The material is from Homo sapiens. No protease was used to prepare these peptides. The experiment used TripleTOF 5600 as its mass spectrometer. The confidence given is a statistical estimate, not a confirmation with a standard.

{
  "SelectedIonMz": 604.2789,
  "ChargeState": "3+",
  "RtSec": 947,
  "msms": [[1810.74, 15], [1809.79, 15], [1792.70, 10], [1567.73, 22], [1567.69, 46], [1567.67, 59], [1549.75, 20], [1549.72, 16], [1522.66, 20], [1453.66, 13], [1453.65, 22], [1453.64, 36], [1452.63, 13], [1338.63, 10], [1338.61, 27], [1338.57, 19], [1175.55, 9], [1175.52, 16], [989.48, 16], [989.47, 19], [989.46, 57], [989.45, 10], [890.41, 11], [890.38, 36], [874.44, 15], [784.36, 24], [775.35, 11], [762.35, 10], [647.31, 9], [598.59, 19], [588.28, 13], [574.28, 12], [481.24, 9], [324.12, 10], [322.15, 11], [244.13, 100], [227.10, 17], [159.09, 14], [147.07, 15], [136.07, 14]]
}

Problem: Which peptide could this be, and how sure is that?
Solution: DPAGHFHQVWYDNPQ [0.90]

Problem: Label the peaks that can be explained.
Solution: Imm-Y (136.07), y1 (147.07), Imm-W (159.09), y2-NH3 (227.10), y2 (244.13), b10 2+ (588.28), prec-NH3 3+ (598.59), b8 (890.38), b9 (989.46), b10 (1175.55), b11 (1338.61), y11-H2O (1452.63), b12 (1453.64), b13 (1567.67)

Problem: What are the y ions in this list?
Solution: y1 and y2.

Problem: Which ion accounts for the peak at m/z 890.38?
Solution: The peak at m/z 890.38 is b8: the first 8 residues (DPAGHFHQ), charge 1+.

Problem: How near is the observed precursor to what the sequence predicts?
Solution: m/z (calc) = 604.2693; error = +16.0 ppm.

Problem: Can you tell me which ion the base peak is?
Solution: That peak, m/z 244.13, is y2: the last 2 residues (PQ), charge 1+.